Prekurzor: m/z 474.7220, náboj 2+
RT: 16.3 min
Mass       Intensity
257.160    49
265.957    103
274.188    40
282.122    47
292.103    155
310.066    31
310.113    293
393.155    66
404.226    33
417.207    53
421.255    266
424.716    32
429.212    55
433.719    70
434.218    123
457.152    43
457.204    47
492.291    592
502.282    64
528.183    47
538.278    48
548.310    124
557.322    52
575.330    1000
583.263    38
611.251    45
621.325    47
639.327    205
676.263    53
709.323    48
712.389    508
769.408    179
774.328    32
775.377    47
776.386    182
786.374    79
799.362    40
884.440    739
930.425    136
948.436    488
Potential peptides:
  DGHM(ox)AFVR - 0.99
Modifications: oxidation on M4 | Elemental formula: C40H61N13O12S | Precursor error: +1.2 ppm | Explained intensity: 67% | Bond coverage: 7 of 7 | Protein: Lactoylglutathione lyase (CCNA_01375, A0A0H3C7Y0) | Residues: 108-115 | Protein's organism: Caulobacter vibrioides
Labelled peaks:
y5-CH4SO: 575.330
y4: 492.291
y6-CH4SO: 712.389
p: 948.436
b3: 310.113
y3: 421.255
y5: 639.327
y6: 776.386
y7-CH4SO: 769.408
b3-H2O: 292.103
y7++: 417.207
y2-NH3: 257.160
a3: 282.122
b5: 528.183
b4: 457.152
y2: 274.188
y3-NH3: 404.226
b7: 774.328

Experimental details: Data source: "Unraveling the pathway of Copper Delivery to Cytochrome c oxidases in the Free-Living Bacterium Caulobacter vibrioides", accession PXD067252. Sampled organism(s): Caulobacter vibrioides NA1000. Sample conditions: strain: NA1000; material: whole cells. The protein sample was treated with trypsin for digestion. The instrument in this experiment was timsTOF Pro.